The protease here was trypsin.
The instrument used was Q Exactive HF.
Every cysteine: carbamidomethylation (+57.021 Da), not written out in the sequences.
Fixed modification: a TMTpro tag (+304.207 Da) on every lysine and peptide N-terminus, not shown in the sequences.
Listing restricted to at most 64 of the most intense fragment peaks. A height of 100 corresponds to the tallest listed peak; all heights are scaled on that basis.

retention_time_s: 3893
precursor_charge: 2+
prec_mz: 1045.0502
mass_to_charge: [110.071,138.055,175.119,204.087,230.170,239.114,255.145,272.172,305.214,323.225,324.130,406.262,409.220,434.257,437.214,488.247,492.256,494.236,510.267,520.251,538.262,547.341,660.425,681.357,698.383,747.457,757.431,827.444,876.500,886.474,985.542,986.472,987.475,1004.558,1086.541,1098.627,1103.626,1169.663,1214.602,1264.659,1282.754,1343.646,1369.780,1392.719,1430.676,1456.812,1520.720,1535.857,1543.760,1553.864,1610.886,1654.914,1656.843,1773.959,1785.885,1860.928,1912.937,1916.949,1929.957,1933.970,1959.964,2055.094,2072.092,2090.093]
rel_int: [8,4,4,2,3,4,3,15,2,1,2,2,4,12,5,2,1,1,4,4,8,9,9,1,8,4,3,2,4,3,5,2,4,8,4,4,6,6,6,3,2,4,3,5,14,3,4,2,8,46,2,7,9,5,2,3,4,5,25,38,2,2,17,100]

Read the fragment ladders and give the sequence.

The neutral mass is 2088.086 Da for the 2+ precursor at m/z 1045.0502.

The y series is read from the C-terminus and starts from water plus a proton (19.018):
y1 175.119: +156.101 = R
y2 272.172: +97.053 = P
y4 488.247: +216.075 = a gap, perhaps D + T, or E + S
y6 698.383: +210.136 = a gap, perhaps L/I + P
y8 986.472: +288.089 = a gap, perhaps C(+57.02) + Q
Final y -> MH+: 1102.62 = a gap, not read here

Stepping through the b ions from the N-terminus, beginning from a proton (1.007):
b1 434.257: +433.250 = E with the terminal +304.21
b2 547.341: +113.084 = L/I
b3 660.425: +113.084 = L/I
b4 747.457: +87.032 = S
b5 876.500: +129.043 = E
b6 1004.558: +128.058 = Q
b7 1103.626: +99.068 = V

These steps get as far as ELLSEQV[288.089][210.136][216.075]PR, leaving the gaps open. L = Leu or Ile.

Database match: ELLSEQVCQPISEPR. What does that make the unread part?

The gap of 288.089 is C(+57.02)Q, calculated 288.089.
The gap of 210.136 is PI, calculated 210.137.
The gap of 216.075 is SE, calculated 216.075.
Total: 2088.085 Da calculated, 2088.086 Da from the precursor.

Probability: 99%
Ions assigned:
y1	175.119
y2-NH3	255.145
y2	272.172
tag ion	305.214
a1	406.262
b1	434.257
y4	488.247
b2	547.341
b3	660.425
y6-NH3	681.357
y6	698.383
b4	747.457
b5	876.500
y8	986.472
b6	1004.558
b7	1103.626